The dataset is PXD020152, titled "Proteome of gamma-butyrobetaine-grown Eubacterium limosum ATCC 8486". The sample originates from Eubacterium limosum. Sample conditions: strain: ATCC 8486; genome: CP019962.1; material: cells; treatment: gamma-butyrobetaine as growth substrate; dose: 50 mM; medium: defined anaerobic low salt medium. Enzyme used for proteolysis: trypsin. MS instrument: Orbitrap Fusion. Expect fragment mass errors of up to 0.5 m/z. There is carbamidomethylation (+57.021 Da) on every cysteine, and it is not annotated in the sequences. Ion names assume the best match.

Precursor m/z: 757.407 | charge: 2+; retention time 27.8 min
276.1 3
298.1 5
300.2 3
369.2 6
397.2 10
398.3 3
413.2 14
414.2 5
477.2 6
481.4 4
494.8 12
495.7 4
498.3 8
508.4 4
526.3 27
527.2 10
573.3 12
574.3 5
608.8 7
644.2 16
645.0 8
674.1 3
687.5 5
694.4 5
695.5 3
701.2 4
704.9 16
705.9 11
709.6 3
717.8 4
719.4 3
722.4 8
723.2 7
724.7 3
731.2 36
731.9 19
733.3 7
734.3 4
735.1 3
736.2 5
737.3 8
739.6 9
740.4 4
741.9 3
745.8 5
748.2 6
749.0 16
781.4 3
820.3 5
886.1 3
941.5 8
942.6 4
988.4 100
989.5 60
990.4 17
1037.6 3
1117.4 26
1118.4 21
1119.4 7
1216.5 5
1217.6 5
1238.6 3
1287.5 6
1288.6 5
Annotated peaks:
276.1,y2
298.1,b3
369.2,a4
397.2,b4
398.3,b4 isotope
494.8,y9^2
498.3,a5
526.3,b5
527.2,b5 isotope
573.3,y5
574.3,y5 isotope
608.8,y11^2
644.2,y12^2
694.4,b7
733.3,y6
734.3,y6 isotope
781.4,b8
820.3,y7
941.5,b9
942.6,b9 isotope
988.4,y9
989.5,y9 isotope
1117.4,y10
1118.4,y10 isotope
1216.5,y11
1238.6,b12
1287.5,y12
1288.6,y12 isotope
Proposed sequence: IIAVEPASCPSLTR
Chance of being right: 0.99
Alternatives: -
PTMs: only the fixed ones
Share of listed intensity explained: 59%
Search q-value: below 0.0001
Precursor neutral mass: 1512.799 Da
Residues whose order the peaks leave open: P6-A7, P10-L12, T13-R14